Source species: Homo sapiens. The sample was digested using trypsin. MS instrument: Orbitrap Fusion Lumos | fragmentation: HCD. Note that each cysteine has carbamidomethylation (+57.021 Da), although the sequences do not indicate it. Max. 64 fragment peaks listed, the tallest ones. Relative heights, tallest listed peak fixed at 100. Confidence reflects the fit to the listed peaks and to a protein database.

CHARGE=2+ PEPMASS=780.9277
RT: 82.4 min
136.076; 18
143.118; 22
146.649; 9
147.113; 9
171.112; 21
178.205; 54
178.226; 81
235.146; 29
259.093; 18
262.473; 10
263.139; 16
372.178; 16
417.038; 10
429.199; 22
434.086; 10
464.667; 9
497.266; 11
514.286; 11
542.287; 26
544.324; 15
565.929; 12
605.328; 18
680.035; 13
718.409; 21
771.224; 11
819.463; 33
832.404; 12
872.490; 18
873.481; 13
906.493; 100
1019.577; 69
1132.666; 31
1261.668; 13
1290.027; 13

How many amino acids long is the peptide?
13 amino acid residues.

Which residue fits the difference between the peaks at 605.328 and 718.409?
Taking the difference yields 113.081, in agreement with leucine or isoleucine (L/I), residue mass 113.084.

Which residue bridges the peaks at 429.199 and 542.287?
The peaks are 113.088 apart, matching leucine or isoleucine (L/I) with residue mass 113.084.

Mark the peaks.
a2 143.118, y1 147.113, b2 171.112, int. EE 259.093, int. LEE 372.178, b4 429.199, a5 514.286, b5 542.287, y4 605.328, y5 718.409, y6 819.463, y7 906.493, y8 1019.577, y9 1132.666

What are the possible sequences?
{"GLEELISTLK[GG]DTK": "good, 95%"}